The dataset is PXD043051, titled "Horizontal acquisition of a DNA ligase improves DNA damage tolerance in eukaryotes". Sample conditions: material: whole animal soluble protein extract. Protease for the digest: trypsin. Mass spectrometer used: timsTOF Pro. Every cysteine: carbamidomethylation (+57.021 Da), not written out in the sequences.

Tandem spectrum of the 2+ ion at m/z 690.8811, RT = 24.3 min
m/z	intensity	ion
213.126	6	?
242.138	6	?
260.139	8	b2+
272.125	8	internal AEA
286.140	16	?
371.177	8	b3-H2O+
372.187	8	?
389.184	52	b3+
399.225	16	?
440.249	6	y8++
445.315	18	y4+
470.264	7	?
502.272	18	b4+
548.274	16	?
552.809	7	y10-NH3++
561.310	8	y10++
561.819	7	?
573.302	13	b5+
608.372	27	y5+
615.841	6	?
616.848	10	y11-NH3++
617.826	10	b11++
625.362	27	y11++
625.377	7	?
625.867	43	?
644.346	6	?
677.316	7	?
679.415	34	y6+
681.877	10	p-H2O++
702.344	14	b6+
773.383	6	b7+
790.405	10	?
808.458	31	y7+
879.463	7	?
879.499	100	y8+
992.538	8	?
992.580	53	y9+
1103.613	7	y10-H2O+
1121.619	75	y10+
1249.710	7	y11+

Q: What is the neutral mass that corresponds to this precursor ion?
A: Result 1379.748 Da; calc: (m/z − 1.00728) × 2.

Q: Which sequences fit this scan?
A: MKEIAEAYLGKK (confidence 99%)